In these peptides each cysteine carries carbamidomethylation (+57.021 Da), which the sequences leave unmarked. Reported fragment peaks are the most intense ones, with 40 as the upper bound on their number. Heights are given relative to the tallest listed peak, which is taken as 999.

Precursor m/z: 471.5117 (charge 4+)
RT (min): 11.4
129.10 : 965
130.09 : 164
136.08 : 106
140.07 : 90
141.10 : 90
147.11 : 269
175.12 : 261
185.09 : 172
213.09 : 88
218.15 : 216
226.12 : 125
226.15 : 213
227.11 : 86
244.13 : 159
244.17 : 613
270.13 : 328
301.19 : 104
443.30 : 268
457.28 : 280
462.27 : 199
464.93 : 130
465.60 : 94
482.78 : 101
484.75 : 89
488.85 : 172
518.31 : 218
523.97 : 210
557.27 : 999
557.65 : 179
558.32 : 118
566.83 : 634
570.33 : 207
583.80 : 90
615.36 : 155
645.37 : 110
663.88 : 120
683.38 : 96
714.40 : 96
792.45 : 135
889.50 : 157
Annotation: y1 = 147.11, y2 = 244.17, y9(2+) = 482.78, y10(2+) = 518.31, y11(2+) = 566.83, y12(2+) = 615.36, y13(2+) = 663.88, y15(3+) = 523.97, y16(3+) = 557.65, b2 = 213.09, b5 = 557.27, y1-H2O = 129.10, y1-NH3 = 130.09, y2-H2O = 226.15, y11-NH3(2+) = 558.32, b5-H2O(2+) = 270.13, a2 = 185.09, int(PQ) = 226.12
Hits:
  [Gln->pyro-Glu]-QTTSRPPPAGGRPKPQPK - firm, 99%
Modified residues: cyclisation to pyroglutamate on the N-terminus
Molecular formula: C82H135N27O24
Calculated mass: 1882.0173 Da
Explained intensity: 64%
Bonds covered: 9 of 17
Protein: Unconventional myosin-Ie (MYO1E, Q12965)
Position in protein: 1031-1048
Organism: Homo sapiens
Precursor neutral mass: 1882.018 Da
Order not fixed by the main ion series: Q1-T2, S4-R5, G10-Q16

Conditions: The sample was sourced from Homo sapiens. The sample: clinical group: histologically normal; time: adult; material: natural killer cells; extract: basic reversed-phase peptide fractionation; method: basic reversed-phase fractionation, LTQ Orbitrap Elite; fraction: 26. Cleaved with trypsin. Fragmentation was carried out by HCD.